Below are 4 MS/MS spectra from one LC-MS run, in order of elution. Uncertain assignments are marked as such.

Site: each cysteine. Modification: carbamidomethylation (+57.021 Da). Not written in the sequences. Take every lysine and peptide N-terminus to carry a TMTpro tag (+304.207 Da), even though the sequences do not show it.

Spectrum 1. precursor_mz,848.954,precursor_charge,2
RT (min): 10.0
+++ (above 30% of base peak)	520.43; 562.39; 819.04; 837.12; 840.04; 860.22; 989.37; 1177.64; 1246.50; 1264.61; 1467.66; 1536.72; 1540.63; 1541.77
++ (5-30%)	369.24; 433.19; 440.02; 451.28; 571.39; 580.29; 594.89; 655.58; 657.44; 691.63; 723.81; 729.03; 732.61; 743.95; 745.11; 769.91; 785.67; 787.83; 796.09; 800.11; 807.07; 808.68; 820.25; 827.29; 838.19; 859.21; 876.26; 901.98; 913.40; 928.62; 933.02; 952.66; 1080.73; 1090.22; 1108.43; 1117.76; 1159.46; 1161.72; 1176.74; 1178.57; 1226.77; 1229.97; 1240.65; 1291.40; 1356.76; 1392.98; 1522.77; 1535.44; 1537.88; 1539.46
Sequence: QSPQDEQEK (high, 99%)
Modified residues: only the fixed ones | Bonds covered: 8 of 8 | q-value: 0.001 | Protein: Vacuolar protein sorting-associated protein 35 (Vps35, Q9EQH3) | Position in protein: 6-14
Assigned peaks: b1 = 433.19, y1 = 451.28, b2 = 520.43, y2 = 580.29, y4 = 837.12, y4 M+1 = 838.19, precursor-H2O^2 = 840.04, b5 = 860.22, y5 = 952.66, b6 = 989.37, y6 = 1080.73, y7-H2O = 1159.46, y7 = 1177.64, y7 M+1 = 1178.57, b8 = 1246.50, y8 = 1264.61

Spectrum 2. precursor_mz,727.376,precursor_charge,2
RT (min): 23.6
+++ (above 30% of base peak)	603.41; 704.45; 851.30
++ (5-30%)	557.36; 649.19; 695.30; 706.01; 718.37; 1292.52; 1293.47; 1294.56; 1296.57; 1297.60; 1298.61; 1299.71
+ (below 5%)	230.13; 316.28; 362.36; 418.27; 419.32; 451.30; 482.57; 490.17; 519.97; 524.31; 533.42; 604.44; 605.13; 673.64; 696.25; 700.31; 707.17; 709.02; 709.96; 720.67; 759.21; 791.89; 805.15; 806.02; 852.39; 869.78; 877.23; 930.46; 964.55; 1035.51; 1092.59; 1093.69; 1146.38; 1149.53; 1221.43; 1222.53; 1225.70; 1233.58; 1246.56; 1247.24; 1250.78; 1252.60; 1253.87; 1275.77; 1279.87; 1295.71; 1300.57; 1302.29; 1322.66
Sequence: GGTESDLTVS[Formyl]R (low, 55%); alternatively GGTESDLT[Formyl]VSR (very low, 35%)
The peaks do not settle the modification site.
Protein: Sarcosine dehydrogenase, mitochondrial (Sardh, Q99LB7) | Position in protein: 616-626
Assigned peaks (top candidate): b1 = 362.36, b2 = 419.32, y4 = 490.17, y5 = 603.41, y5 M+1 = 604.44, b4 = 649.19, b6 = 851.30, b6 M+1 = 852.39, b7 = 964.55, y9 = 1035.51, y10 = 1092.59, y10 M+1 = 1093.69

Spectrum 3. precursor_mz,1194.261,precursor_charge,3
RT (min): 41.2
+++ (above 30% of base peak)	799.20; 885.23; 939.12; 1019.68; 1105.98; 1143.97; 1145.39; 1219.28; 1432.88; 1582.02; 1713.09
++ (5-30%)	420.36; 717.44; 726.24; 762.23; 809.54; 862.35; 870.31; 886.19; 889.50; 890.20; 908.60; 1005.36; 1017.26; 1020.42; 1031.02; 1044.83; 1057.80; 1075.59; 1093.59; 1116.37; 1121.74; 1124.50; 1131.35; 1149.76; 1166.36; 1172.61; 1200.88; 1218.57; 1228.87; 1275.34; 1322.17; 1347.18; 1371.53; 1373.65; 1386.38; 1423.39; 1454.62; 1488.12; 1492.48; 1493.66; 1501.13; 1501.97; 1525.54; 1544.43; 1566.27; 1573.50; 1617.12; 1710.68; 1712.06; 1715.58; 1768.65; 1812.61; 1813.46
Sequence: DPAEGN[Deamidated]GAQPEATPGDGDKPEETQEK (fairly high, 90%)
Modified residues: deamidation on N6 | Bonds covered: 13 of 25 | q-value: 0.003 | Protein: Neutral alpha-glucosidase AB (Ganab, Q8BHN3) | Position in protein: 192-217
Assigned peaks: b1 = 420.36, b4 = 717.44, y8^2 = 799.20, y4 = 809.54, y10^2 = 885.23, b6 = 889.50, b8 = 1017.26, y13^2 = 1019.68, y15^2 = 1105.98, b9 = 1145.39, y17^2 = 1218.57, b21^2 = 1322.17, y20^2 = 1347.18, b11 = 1371.53, y22^2 = 1432.88, b24^2 = 1501.13, y9 = 1712.06, b16 = 1812.61, b16 M+1 = 1813.46

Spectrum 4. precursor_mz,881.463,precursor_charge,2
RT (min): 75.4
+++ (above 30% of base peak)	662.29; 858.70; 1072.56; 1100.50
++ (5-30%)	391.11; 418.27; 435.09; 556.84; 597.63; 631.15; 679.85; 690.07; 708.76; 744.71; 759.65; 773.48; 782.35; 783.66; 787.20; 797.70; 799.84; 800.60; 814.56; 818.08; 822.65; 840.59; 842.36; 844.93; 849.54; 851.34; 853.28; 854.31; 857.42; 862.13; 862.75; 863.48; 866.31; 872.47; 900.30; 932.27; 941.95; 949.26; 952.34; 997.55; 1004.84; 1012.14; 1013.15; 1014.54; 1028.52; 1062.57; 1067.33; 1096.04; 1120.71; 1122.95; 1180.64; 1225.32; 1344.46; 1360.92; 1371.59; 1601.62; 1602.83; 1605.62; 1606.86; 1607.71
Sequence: IEDVTPIPSDS[Formyl]TR (very low, 20%); alternatively IEDVTPIPSDST[Formyl]R (very low, 15%)
The peaks do not settle the modification site.
Assigned peaks (top candidate): y3 = 391.11, b1 = 418.27, b3 = 662.29, y6 = 690.07, b5 = 862.13, precursor-H2O^2 = 872.47, y8 = 900.30, b7 = 1072.56, y10 = 1100.50, y12 = 1344.46, b10 = 1371.59

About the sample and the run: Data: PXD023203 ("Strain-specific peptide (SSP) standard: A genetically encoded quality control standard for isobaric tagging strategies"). The sample material stems from Mus musculus. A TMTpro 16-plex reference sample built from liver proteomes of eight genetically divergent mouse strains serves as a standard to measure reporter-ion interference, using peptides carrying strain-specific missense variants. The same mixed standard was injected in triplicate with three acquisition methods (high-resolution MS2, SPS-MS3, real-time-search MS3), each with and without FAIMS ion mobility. The sample: material: liver; mixed channels: liver from 8 mouse strains (129S1/SvImJ, A/J, C57BL/6J, CAST/EiJ, NOD/ShiLtJ, NZO/HlLtJ, PWK/PhJ, WSB/EiJ). The digesting enzyme was trypsin. Instrument used: Orbitrap Eclipse. Fragmentation used: CID. Low-resolution MS/MS; allow 0.5 m/z on fragment masses.